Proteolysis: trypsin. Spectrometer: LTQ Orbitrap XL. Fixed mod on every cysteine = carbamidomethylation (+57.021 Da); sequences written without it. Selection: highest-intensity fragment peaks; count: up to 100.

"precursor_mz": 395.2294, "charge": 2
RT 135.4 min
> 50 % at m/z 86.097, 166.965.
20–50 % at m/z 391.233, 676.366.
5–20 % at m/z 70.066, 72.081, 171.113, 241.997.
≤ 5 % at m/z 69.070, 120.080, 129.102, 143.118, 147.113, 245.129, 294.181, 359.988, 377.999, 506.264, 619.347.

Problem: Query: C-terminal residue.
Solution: K (lysine).

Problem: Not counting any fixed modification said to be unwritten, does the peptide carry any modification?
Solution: Nope.

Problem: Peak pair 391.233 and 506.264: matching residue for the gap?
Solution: Delta = 115.031; match: aspartate (D) (residue mass 115.027).

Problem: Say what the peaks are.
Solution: 147.113 [y1] | 294.181 [y2] | 391.233 [y3] | 506.264 [y4] | 619.347 [y5] | 676.366 [y6] | 171.113 [b2] | 129.102 [y1-H2O] | 143.118 [a2] | 245.129 [int. PF] | 70.066 [imm. P] | 86.097 [imm. L/I] | 120.080 [imm. F]

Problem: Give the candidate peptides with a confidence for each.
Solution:
#1 IGIDPFK	0.99

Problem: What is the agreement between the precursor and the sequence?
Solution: Referenced to the computed m/z of 395.2289, the error is +1.3 ppm.

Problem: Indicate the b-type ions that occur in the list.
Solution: b2.

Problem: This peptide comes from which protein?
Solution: Sulphite reductase hemoprotein, beta subunit (cysI, Q88KB9), residues 536 to 542.